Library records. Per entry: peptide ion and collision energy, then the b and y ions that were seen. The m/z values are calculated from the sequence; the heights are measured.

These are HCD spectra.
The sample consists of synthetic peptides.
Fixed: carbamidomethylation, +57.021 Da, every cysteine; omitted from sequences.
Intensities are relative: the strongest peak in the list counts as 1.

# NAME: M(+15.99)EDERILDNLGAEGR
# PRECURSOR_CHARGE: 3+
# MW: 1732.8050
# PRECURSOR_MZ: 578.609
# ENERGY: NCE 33
489.242|1.000 "y5"
729.371|0.236 "y13++"
671.857|0.194 "y12++"
232.140|0.191 "y2"
716.369|0.166 "y7"
432.220|0.141 "y4"
1132.494|0.124 "b9"
602.326|0.122 "y6"
831.396|0.100 "y8"
793.892|0.099 "y14++"
361.183|0.091 "y3"
509.729|0.080 "b8++"
1018.451|0.080 "b8"
566.751|0.064 "b9++"
175.119|0.045 "y1"
277.085|0.044 "b2"
677.256|0.043 "b5"
339.132|0.040 "b5++"
607.336|0.039 "y11++"
395.674|0.035 "b6++"
903.424|0.028 "b7"
944.480|0.023 "y9"
623.293|0.017 "b10++"
392.112|0.016 "b3"
301.666|0.014 "y6++"
452.216|0.014 "b7++"
216.614|0.011 "y4++"
1057.564|0.011 "y10"
521.155|0.004 "b4"
1302.599|0.004 "b11"

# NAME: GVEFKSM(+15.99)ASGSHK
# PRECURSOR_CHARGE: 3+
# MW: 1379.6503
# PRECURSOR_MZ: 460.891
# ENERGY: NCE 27
612.788|1.000 "y11++"
548.266|0.371 "y10++"
157.097|0.260 "b2"
820.362|0.129 "y8"
474.732|0.114 "y9++"
515.257|0.059 "y5"
586.294|0.057 "y6"
428.225|0.051 "y4"
147.113|0.050 "y1"
286.140|0.027 "b3"

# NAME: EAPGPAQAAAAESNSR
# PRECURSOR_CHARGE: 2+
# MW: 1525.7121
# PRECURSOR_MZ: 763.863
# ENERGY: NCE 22
663.823|1.000 "y14++"
876.417|0.029 "y9"
586.786|0.024 "y12++"
663.306|0.023 "y6"
805.380|0.021 "y8"
734.343|0.018 "y7"
1004.476|0.017 "y10"
1172.565|0.013 "y12"
592.269|0.013 "y5"
864.421|0.010 "b10"
463.226|0.009 "y4"
1229.587|0.008 "y13"
699.342|0.008 "y15++"
262.151|0.008 "y2"
793.384|0.006 "b9"
355.161|0.006 "b4"
651.310|0.006 "b7"
1326.640|0.005 "y14"
722.347|0.005 "b8"
1064.501|0.003 "b12"
201.087|0.002 "b2"
376.194|0.002 "y3"
523.251|0.002 "b6"

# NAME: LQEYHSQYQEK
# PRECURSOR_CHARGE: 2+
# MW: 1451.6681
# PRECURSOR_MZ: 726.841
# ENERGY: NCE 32
242.150|1.000 "b2"
782.368|0.848 "y6"
919.427|0.792 "y7"
1211.533|0.686 "y9"
371.193|0.624 "b3"
1082.490|0.502 "y8"
147.113|0.289 "y1"
276.155|0.287 "y2"
606.270|0.287 "y9++"
567.277|0.279 "y4"
670.299|0.268 "y10++"
671.315|0.240 "b5"
1049.469|0.215 "b8"
1177.527|0.198 "b9"
695.336|0.190 "y5"
460.217|0.184 "y7++"
886.405|0.169 "b7"
541.749|0.135 "y8++"
1306.570|0.130 "b10"
404.214|0.126 "y3"
758.347|0.126 "b6"
534.256|0.112 "b4"
589.267|0.047 "b9++"
525.238|0.042 "b8++"
1339.591|0.031 "y10"
653.789|0.029 "b10++"
336.161|0.023 "b5++"
443.706|0.017 "b7++"

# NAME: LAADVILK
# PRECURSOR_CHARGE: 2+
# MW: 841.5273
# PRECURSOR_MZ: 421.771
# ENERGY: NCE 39
260.197|1.000 "y2"
147.113|0.643 "y1"
185.128|0.601 "b2"
373.281|0.362 "y3"
470.261|0.248 "b5"
472.349|0.231 "y4"
729.451|0.223 "y7"
658.413|0.213 "y6"
587.376|0.123 "y5"
371.193|0.116 "b4"
256.166|0.036 "b3"
583.345|0.014 "b6"

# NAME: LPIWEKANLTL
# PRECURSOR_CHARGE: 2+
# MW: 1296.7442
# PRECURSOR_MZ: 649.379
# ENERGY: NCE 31
211.144|1.000 "b2"
974.531|0.795 "y8"
592.837|0.478 "y10++"
952.525|0.373 "b8"
1087.615|0.306 "y9"
788.451|0.266 "y7"
233.150|0.250 "y2"
659.409|0.224 "y6"
324.228|0.205 "b3"
132.102|0.136 "y1"

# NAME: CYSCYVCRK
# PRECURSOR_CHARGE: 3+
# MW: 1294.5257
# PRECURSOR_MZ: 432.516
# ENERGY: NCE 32
463.245|1.000 "y3"
725.376|0.869 "y5"
562.313|0.813 "y4"
486.723|0.706 "y7++"
443.207|0.386 "y6++"
147.113|0.304 "y1"
411.133|0.266 "b3"
324.101|0.258 "b2"
363.192|0.167 "y5++"
885.407|0.150 "y6"
568.255|0.149 "y8++"
303.214|0.137 "y2"
972.439|0.129 "y7"
281.660|0.076 "y4++"
232.126|0.045 "y3++"
571.164|0.044 "b4"

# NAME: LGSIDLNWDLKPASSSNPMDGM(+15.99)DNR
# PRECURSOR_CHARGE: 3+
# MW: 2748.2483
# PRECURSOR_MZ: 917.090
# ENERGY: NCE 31
951.366|1.000 "y8"
289.162|0.891 "y2"
608.246|0.757 "y5"
258.145|0.587 "b3"
476.187|0.545 "y8++"
1494.595|0.539 "y14"
723.273|0.461 "y6"
171.113|0.370 "b2"
486.256|0.354 "b5"
747.801|0.232 "y14++"
854.313|0.207 "y7"
811.849|0.178 "y15++"
868.391|0.167 "y16++"
175.119|0.154 "y1"
1065.409|0.136 "y9"
1326.505|0.101 "y12"
1190.021|0.093 "y21++"
1018.944|0.089 "y18++"
1152.441|0.089 "y10"
1075.965|0.083 "y19++"
404.189|0.082 "y3"
1014.489|0.081 "b9"
925.904|0.079 "y17++"
1239.473|0.075 "y11"
713.383|0.068 "b7"
371.229|0.068 "b4"
1132.507|0.062 "y20++"
599.340|0.061 "b6"
1127.573|0.055 "b10"
1397.542|0.052 "y13"
533.208|0.045 "y9++"
1318.589|0.038 "y24++"
1246.563|0.029 "y22++"
1622.690|0.028 "y15"
1255.668|0.025 "b11"
551.224|0.023 "y4"
1798.897|0.022 "b17"
1423.758|0.021 "b13"
1735.774|0.020 "y16"
799.415|0.019 "b15++"

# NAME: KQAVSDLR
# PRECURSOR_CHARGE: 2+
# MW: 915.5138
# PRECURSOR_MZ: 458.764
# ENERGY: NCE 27
175.119|1.000 "y1"
288.203|0.939 "y2"
660.367|0.665 "y6"
788.426|0.542 "y7"
629.325|0.326 "b6"
589.330|0.320 "y5"
394.717|0.258 "y7++"
742.409|0.169 "b7"

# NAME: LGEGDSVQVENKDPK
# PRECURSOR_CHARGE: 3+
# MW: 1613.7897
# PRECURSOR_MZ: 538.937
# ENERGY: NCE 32
244.166|1.000 "y2"
751.360|0.245 "y14++"
171.113|0.134 "b2"
658.328|0.091 "y12++"
147.113|0.086 "y1"
722.849|0.065 "y13++"
730.373|0.062 "y6"
957.500|0.051 "y8"
829.441|0.045 "y7"
572.304|0.035 "y10++"
300.155|0.029 "b3"
601.330|0.027 "y5"
686.323|0.024 "b13++"
472.204|0.020 "b5"
629.817|0.016 "y11++"
357.177|0.015 "b4"
1143.600|0.014 "y10"
786.363|0.013 "b8"
528.788|0.012 "y9++"
1056.568|0.011 "y9"
487.287|0.011 "y4"
359.193|0.009 "y3"

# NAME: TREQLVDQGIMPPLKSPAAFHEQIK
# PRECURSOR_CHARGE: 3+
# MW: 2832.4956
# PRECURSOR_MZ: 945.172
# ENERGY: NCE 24
781.938|1.000 "y14++"
1271.641|0.546 "b11"
897.483|0.421 "b16++"
842.437|0.244 "b7"
1040.552|0.224 "y9"
1127.584|0.198 "y10"
996.540|0.176 "y18++"
1140.601|0.169 "b10"
1562.869|0.159 "y14"
514.262|0.131 "b9++"
847.458|0.127 "y15++"
1027.517|0.117 "b9"
570.804|0.088 "b10++"
1224.159|0.088 "y22++"
1255.679|0.078 "y11"
1223.631|0.073 "b22++"
1465.816|0.072 "y13"
1288.681|0.063 "y23++"
628.341|0.057 "b5"
628.343|0.057 "y11++"
684.851|0.054 "b12++"
388.255|0.051 "y3"
1159.110|0.049 "b21++"
872.462|0.046 "y7"
654.357|0.046 "y5"
727.410|0.044 "b6"
636.324|0.040 "b11++"
1054.054|0.040 "y19++"
517.298|0.039 "y4"
970.495|0.038 "b8"
1578.831|0.037 "b14"
801.425|0.036 "y6"
1287.660|0.036 "b23++"
564.296|0.034 "y10++"
1706.926|0.029 "b15"

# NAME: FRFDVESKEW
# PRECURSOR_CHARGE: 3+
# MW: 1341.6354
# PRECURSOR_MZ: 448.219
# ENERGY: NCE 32
566.272|1.000 "b4"
665.341|0.148 "b5"
549.267|0.134 "y4"
304.177|0.088 "b2"
283.640|0.085 "b4++"
205.097|0.080 "y1"
678.309|0.070 "y5"
462.235|0.059 "y3"
451.245|0.041 "b3"
794.383|0.027 "b6"
334.140|0.018 "y2"

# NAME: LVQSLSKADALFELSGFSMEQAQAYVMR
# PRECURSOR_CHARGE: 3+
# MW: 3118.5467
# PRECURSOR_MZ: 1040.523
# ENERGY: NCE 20
405.228|1.000 "y3"
568.291|0.878 "y4"
1313.598|0.768 "y11"
701.882|0.758 "b13++"
639.328|0.731 "y5"
1095.525|0.718 "y9"
838.424|0.637 "y7"
767.387|0.620 "y6"
306.159|0.599 "y2"
966.483|0.561 "y8"
1226.566|0.518 "y10"
1126.647|0.407 "b11"
1276.639|0.394 "b24++"
947.501|0.379 "b18++"
1177.091|0.351 "b22++"
758.424|0.344 "b14++"
1013.563|0.338 "b10"
1517.688|0.331 "y13"
175.119|0.325 "y1"
1460.666|0.285 "y12"
903.985|0.273 "b17++"
801.940|0.264 "b15++"
1604.720|0.263 "y14"
1273.715|0.241 "b12"
1515.842|0.235 "b14"
859.405|0.203 "y15++"
1402.758|0.168 "b13"
1141.572|0.162 "b21++"
1241.120|0.159 "b23++"
730.837|0.157 "y12++"
1077.543|0.156 "b20++"
637.361|0.140 "b12++"
657.302|0.134 "y11++"
802.863|0.128 "y14++"
830.451|0.120 "b16++"
997.461|0.108 "y17++"
341.218|0.101 "b3"
759.347|0.101 "y13++"
1358.170|0.097 "b25++"
541.334|0.089 "b5"
213.160|0.088 "b2"
942.525|0.087 "b9"
1602.874|0.086 "b15"
1013.022|0.085 "b19++"
563.827|0.082 "b11++"
1659.895|0.075 "b16"
428.250|0.066 "b4"